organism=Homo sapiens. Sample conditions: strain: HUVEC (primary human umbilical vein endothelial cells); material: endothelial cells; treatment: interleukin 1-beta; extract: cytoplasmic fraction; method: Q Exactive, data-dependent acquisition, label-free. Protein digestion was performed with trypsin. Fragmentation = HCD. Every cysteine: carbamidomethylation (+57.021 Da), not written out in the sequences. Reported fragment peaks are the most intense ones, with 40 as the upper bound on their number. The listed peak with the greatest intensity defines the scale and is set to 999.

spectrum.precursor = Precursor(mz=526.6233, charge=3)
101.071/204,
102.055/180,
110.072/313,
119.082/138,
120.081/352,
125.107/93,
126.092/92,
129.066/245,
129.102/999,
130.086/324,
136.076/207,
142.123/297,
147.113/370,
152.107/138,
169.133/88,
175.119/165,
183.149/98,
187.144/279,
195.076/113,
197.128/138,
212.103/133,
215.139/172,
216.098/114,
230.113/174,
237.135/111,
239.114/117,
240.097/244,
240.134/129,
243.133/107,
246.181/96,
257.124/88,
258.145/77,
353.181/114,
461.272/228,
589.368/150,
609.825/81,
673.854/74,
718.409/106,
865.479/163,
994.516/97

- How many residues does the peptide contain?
  Length: 13 residues.

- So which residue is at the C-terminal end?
  Lysine [K].

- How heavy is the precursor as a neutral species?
  The expression (m/z − 1.00728) × 3 evaluates to 1576.848 Da.

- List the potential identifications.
  LTQQLEFEKSQVK
Posterior probability: 99%
Runners-up: -

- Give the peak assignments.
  [(101.071, "imm(Q)"), (102.055, "imm(E)"), (120.081, "imm(F)"), (129.102, "y1-H2O"), (130.086, "y1-NH3"), (147.113, "y1"), (187.144, "a2"), (197.128, "b2-H2O"), (215.139, "b2"), (246.181, "y2"), (461.272, "y4"), (589.368, "y5"), (609.825, "y10-NH3++"), (673.854, "y11-NH3++"), (718.409, "y6"), (865.479, "y7"), (994.516, "y8")]

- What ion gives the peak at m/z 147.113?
  Peak at m/z 147.113, assigned y1: the last residue (K), charge 1+.

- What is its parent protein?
  CTTNBP2 N-terminal-like protein (CTTNBP2NL, Q9P2B4), residues 143 to 155.

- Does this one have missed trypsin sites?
  1: after K9.

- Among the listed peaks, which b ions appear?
  b2.